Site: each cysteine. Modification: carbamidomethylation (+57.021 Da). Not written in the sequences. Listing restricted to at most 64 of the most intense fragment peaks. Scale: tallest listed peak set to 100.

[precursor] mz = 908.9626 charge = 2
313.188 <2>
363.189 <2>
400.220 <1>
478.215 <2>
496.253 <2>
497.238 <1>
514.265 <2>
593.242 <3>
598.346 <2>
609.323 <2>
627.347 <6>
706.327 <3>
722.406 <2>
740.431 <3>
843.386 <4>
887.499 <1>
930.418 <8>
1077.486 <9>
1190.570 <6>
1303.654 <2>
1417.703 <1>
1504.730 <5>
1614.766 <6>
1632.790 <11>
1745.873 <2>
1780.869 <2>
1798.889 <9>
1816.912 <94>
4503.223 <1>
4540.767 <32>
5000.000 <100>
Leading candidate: AIQSNLLFSHLDDSEK (very high, 99%)
Modifications: none
Precursor mass error: +5.7 ppm
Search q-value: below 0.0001
Observed mass: 1815.911 Da
Residues whose order the peaks leave open: S14-K16
Labelled peaks:
  363.19 y3
  478.22 y4
  593.24 y5
  706.33 y6
  843.39 y7
  930.42 y8
  1077.49 y9
  1190.57 y10
  1303.65 y11
  1417.70 y12
  1504.73 y13
  1632.79 y14
  1745.87 y15
  313.19 b3
  400.22 b4
  514.27 b5
  627.35 b6
  740.43 b7
  887.50 b8
  1614.77 y14-H2O
  496.25 b5-H2O
  497.24 b5-NH3
  1816.91 parent

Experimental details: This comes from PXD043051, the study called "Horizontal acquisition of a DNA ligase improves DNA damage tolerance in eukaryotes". The sample is from Adineta vaga. The proteins underwent trypsin digestion. The experiment used timsTOF Pro as its mass spectrometer.